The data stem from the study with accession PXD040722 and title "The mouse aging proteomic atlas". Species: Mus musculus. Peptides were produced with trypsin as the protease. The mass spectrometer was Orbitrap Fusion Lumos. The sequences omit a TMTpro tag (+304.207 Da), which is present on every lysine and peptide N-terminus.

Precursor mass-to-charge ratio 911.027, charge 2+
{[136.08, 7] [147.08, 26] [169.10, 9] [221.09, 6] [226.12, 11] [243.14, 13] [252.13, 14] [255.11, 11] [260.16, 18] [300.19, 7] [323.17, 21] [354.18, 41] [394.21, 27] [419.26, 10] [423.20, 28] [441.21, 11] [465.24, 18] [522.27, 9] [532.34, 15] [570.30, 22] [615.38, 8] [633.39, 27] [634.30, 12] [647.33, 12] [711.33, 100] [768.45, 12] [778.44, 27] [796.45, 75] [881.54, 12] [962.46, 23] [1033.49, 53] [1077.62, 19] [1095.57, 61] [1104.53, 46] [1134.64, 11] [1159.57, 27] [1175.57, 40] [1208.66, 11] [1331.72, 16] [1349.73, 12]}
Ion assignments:
y1	147.08
y2	260.16
b1	419.26
b2	532.34
b3	633.39
b4	796.45
b7	1077.62
b8	1134.64
b10	1349.73
b3-H2O	615.38
b4-H2O	778.44
b10-H2O	1331.72
a4	768.45
int PAG	226.12
int SVL	300.19
int PAGQ	354.18
int PAGQS	441.21
imm. Y	136.08
Proposed peptide: NITYLPAGQSVLLQ
Chance of being right: 0.99
Mods: only the fixed ones; Formula: C77[13C]7H138N18[15N]2O24; Calculated mass: 1820.0368 Da; Protein: Prohibitin 1 (Phb1, P67778); Species: Mus musculus; Precursor neutral mass: 1820.039 Da